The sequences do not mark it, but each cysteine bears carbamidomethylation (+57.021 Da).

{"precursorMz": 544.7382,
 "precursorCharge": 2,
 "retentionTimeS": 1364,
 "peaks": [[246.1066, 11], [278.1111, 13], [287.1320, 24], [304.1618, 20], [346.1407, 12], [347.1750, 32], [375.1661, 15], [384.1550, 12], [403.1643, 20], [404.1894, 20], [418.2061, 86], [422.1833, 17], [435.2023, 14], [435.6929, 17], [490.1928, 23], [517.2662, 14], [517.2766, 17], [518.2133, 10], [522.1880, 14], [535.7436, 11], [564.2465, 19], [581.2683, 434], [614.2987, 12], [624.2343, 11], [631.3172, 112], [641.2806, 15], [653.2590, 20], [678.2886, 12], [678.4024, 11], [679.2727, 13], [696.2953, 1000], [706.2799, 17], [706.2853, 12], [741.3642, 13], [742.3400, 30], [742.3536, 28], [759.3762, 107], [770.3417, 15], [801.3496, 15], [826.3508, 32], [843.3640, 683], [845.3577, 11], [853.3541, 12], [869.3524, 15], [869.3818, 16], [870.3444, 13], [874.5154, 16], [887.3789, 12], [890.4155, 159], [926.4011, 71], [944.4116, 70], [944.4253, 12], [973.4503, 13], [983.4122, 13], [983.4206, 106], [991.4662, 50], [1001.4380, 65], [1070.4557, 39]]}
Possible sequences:
1. SGTFDYNER 99%
Modified residues: none; Theoretical neutral mass: 1087.4571 Da; Precursor error: +4.4 ppm; Explained intensity: 73%; Bond coverage: 7 of 8; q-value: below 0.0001; Observed mass: 1087.462 Da
Interpreted peaks: 246.1066 b3 | 287.1320 y2-NH3 | 304.1618 y2 | 375.1661 b4-H2O | 418.2061 y3 | 422.1833 y6²⁺ | 490.1928 b5-H2O | 564.2465 y4-NH3 | 581.2683 y4 | 653.2590 b6-H2O | 678.2886 y5-H2O | 679.2727 y5-NH3 | 696.2953 y5 | 843.3640 y6 | 926.4011 y7-H2O | 944.4116 y7 | 983.4206 y8-H2O | 1001.4380 y8

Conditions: Organism of origin: Chryseobacterium nematophagum. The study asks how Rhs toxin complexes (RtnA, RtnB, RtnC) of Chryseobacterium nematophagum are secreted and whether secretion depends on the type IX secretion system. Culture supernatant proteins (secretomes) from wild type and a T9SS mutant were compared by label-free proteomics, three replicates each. Recorded for this sample: material: culture supernatant (secreted proteins); genotype: wild type; time: overnight culture; extract: TCA precipitation. The protease used was trypsin. Spectrometer: timsTOF HT.